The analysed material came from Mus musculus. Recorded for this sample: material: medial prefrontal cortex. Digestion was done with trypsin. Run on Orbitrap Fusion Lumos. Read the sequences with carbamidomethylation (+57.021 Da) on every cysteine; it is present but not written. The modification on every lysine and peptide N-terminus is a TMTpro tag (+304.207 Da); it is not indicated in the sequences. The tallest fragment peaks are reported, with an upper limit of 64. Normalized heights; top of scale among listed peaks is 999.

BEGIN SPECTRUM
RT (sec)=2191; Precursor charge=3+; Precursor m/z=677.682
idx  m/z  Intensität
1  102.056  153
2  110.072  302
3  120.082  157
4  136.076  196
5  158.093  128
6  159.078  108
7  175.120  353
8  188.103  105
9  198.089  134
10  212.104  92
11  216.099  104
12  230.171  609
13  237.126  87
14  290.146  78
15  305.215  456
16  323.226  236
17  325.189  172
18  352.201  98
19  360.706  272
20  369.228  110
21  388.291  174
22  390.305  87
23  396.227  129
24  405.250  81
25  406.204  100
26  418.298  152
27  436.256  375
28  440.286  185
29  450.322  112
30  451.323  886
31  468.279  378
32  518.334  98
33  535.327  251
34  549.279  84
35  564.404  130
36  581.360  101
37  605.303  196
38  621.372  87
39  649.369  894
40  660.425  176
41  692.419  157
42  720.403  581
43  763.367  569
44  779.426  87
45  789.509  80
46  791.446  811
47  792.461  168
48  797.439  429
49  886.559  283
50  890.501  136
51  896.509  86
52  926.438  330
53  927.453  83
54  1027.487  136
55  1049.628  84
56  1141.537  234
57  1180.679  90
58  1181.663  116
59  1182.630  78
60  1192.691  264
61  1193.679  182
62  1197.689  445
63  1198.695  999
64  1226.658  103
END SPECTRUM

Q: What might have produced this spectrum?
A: {"MVNAAVNTYSAAQSGSR": "99%"}

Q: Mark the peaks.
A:
immonium Y 136.076
y1-NH3+ 158.093
y1+ 175.120
intact tag 305.215
y4+ 406.204
b1+ 436.256
b2+ 535.327
y6+ 605.303
a3+ 621.372
b3+ 649.369
b4+ 720.403
y8+ 763.367
b5+ 791.446
b6+ 890.501
y9+ 926.438
y10+ 1027.487
y11+ 1141.537

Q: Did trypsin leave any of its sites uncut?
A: Zero.

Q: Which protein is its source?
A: Neuronal tyrosine-phosphorylated phosphoinositide-3-kinase adapter 2 (Nyap2, Q8BM65), residues 516 to 532.